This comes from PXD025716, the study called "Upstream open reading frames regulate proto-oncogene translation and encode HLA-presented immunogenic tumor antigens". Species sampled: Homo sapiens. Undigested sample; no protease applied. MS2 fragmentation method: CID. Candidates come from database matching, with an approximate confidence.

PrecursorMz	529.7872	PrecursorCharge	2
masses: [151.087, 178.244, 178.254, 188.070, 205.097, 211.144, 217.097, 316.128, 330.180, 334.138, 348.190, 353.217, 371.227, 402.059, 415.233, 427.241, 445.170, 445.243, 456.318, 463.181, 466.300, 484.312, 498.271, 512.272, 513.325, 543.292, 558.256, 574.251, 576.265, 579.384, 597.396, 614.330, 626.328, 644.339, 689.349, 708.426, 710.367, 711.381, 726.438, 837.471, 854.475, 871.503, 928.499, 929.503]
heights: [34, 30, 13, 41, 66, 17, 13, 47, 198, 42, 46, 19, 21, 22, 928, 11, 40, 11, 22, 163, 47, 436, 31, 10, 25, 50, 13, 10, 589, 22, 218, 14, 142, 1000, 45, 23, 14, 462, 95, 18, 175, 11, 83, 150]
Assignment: FSLPAQPLW
Certainty: 99%
Runners-up: none in contention
PTMs: none | Molecular formula: C53H75N11O12 | Theoretical neutral mass: 1057.5597 Da | Error: +0.2 ppm | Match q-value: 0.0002
Assigned peaks:
y1 205.10
internal LP 211.14
b2-H2O 217.10
b3-H2O 330.18
b3 348.19
y3 415.23
b4 445.24
b5-H2O 498.27
y4 543.29
y5 614.33
b6-H2O 626.33
b6 644.34
y6 711.38
b8 854.48
Likely also present: AVSLILEEW (2+), giving y2 334.14, b4 371.23, y3 463.18, b5 484.31, y4 576.27, b6 597.40, y5 689.35, b7 726.44